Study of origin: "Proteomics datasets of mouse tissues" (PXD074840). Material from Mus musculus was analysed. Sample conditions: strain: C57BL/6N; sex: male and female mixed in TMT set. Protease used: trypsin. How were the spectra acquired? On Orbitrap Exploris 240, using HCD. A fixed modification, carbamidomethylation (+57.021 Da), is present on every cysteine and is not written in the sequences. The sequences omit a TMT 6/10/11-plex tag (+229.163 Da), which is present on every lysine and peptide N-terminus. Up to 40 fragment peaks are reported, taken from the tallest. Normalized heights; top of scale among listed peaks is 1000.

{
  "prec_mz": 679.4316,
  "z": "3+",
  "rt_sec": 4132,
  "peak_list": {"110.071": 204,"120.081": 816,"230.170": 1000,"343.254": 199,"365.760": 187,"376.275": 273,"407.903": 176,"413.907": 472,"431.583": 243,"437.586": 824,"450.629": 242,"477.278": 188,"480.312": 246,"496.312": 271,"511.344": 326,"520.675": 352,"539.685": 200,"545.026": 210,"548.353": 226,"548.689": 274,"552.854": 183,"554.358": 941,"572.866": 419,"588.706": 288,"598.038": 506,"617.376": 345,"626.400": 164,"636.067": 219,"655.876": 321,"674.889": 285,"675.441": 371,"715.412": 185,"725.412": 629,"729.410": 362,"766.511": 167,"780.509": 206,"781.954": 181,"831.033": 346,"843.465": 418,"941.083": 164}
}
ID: KYLEKPITMLL (0.90)
Mods: only the fixed ones
Mass error: +0.3 ppm
From protein: Dihydrolipoyllysine-residue acetyltransferase component of pyruvate dehydrogenase complex, mitochondrial (Dlat, Q8BMF4)
Observed mass: 2035.273 Da
Identified fragments: y4 = 477.28; b5(2+) = 675.44; b7(2+) +PI = 780.51; b8(2+) +T = 831.03; intact tag = 230.17